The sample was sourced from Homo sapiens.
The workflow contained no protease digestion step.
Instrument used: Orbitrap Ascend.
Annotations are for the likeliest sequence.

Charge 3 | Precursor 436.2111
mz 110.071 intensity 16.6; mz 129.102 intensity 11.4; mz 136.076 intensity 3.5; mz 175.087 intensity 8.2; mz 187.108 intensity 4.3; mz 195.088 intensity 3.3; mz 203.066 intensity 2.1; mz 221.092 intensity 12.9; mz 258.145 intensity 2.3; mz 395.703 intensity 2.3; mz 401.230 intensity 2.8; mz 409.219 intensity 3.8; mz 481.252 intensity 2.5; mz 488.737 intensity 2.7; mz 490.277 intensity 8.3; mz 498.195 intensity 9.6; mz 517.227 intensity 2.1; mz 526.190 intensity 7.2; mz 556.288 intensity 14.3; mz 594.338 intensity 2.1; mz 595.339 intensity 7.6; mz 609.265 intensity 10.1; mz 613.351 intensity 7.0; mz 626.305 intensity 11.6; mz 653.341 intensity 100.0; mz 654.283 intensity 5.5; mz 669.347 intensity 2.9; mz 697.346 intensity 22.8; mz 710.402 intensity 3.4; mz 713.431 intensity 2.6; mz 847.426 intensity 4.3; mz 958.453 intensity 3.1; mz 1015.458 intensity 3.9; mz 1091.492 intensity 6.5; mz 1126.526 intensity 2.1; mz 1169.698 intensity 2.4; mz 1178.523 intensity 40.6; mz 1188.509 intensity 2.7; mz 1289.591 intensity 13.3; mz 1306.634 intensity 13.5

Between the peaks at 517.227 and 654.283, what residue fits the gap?
The spacing comes out at 137.056. That corresponds to histidine (H), residue mass 137.059.

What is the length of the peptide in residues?
The peptide is 11 residues long.

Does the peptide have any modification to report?
None.

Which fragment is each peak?
y3 +RAY 409.219, y4 +F 556.288, y5 +P 653.341, y6²⁺ +H 395.703, y7 +G 847.426, y8²⁺ +E 488.737, y9 +D 1091.492, y10 +S 1178.523, b5 517.227, b6 +H 654.283, y8-H2O 958.453, internal-GH 195.088, internal-SD 203.066, internal-PFR 401.230, imm. H 110.071, imm. Y 136.076

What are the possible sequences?
KSDEGHPFRAY - 99%

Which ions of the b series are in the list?
b5 and b6.

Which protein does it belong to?
Reticulon-4 (RTN4, Q9NQC3), residues 1066 to 1076.

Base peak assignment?
m/z 653.341 is identified as y5, representing the last 5 residues (PFRAY), charge 1+.